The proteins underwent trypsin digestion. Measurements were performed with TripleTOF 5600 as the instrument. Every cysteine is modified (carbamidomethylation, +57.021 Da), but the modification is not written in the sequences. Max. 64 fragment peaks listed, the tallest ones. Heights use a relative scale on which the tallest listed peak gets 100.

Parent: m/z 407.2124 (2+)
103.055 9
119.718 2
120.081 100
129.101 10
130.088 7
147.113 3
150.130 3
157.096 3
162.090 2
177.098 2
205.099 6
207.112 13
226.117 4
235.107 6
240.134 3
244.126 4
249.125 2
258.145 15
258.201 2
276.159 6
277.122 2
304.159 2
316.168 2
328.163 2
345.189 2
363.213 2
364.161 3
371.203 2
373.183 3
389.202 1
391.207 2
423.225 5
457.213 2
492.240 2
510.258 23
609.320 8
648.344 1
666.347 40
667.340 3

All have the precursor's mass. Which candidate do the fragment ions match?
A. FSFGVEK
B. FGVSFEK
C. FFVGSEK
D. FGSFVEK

Choice B, FGVSFEK.

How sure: 99%
Annotation: 120.081 (imm(F)), 130.088 (y1-NH3), 147.113 (y1), 157.096 (int. GV), 205.099 (b2), 207.112 (int. SF-CO), 235.107 (int. SF), 258.145 (y2-H2O), 276.159 (y2), 373.183 (b4-H2O), 423.225 (y3), 492.240 (y4-H2O), 510.258 (y4), 609.320 (y5), 648.344 (y6-H2O), 666.347 (y6)